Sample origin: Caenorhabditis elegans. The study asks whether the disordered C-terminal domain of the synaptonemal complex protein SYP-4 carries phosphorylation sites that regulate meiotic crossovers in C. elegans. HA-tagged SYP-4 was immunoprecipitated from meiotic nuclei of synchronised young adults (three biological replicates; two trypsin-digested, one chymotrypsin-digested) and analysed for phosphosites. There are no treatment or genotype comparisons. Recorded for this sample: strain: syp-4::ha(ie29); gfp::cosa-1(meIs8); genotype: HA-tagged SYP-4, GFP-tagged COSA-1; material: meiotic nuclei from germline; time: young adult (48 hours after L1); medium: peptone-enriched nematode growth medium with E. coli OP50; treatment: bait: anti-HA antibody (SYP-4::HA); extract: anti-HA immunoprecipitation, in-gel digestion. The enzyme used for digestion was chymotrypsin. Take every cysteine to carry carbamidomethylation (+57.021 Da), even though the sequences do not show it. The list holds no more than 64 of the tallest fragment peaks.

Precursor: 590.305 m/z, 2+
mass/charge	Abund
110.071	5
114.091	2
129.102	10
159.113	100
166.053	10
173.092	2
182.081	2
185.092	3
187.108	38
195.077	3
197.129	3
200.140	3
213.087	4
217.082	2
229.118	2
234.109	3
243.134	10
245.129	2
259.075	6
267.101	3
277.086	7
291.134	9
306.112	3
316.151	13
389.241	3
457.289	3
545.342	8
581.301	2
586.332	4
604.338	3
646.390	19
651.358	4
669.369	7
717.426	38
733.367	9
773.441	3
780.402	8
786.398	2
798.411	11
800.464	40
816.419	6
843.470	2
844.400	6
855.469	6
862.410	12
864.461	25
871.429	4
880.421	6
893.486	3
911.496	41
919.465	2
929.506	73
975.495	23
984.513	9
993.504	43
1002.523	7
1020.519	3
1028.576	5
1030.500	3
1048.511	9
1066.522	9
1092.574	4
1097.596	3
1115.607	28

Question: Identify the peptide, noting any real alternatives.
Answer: SVEM(ox)ATRKEL [99%]

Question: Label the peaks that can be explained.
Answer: y1-18 (114.091) | a2 (159.113) | internal-AT (173.092) | b2 (187.108) | internal-VE (229.118) | y2-18 (243.134) | internal-EM(ox)-18 (259.075) | internal-EM(ox) (277.086) | b3 (316.151) | y3 (389.241) | internal-ATRK (457.289) | y4 (545.342) | precursor-18^2 (581.301) | y5 (646.390) | y6 (717.426) | y7-64 (800.464) | b8-64 (855.469) | y7 (864.461) | b8 (919.465) | y8-64 (929.506) | y8-18 (975.495) | b9-64 (984.513) | y8 (993.504) | a9 (1020.519) | y9-64 (1028.576) | b9-18 (1030.500) | b9 (1048.511) | y9 (1092.574)

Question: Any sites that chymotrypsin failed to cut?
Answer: Missed sites: 0.